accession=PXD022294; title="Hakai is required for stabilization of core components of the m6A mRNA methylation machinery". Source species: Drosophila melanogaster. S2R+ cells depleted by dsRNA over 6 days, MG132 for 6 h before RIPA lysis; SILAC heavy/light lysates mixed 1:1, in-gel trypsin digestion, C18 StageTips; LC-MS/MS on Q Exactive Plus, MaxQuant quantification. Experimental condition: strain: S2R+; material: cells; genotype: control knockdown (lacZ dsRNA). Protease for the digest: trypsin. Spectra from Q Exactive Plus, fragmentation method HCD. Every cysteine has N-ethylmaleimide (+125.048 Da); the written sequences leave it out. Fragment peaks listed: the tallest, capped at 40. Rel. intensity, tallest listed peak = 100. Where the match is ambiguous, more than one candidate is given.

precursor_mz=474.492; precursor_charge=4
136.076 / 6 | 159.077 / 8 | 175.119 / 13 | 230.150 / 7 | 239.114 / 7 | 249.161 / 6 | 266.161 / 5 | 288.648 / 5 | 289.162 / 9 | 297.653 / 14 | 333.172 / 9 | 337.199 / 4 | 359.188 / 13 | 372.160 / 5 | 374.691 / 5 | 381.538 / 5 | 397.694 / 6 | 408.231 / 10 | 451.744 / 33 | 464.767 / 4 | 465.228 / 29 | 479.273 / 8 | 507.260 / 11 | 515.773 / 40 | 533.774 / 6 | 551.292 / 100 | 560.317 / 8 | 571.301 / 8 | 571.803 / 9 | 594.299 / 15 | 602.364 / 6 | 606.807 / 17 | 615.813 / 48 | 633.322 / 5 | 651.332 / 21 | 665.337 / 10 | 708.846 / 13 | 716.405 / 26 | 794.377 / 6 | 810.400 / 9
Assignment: KHAAADAEAQSLRQENR
Reliability: near certain
Also possible: none
Modifications: none; Elemental formula: C76H127N29O28; Theoretical neutral mass: 1893.9405 Da; Bond coverage: 11 of 16; Protein: Nucleoprotein TPR (Mgtor, A1Z8P9); Residues the ladder does not order: K1-H2, S11-E15
Assignments:
| m/z | ion |
|---|---|
| 175.119 | y1 |
| 266.161 | b2 |
| 288.648 | b6-H2O²⁺ |
| 289.162 | y2 |
| 297.653 | b6²⁺ |
| 333.172 | b7²⁺ |
| 337.199 | b3 |
| 397.694 | b8²⁺ |
| 408.231 | b4 |
| 451.744 | y7²⁺ |
| 479.273 | b5 |
| 507.260 | y8-NH3²⁺ |
| 515.773 | y8²⁺ |
| 551.292 | y9²⁺ |
| 594.299 | b6 |
| 606.807 | y10-H2O²⁺ |
| 615.813 | y10²⁺ |
| 651.332 | y11²⁺ |
| 665.337 | b7 |
| 708.846 | y12²⁺ |
| 794.377 | b8 |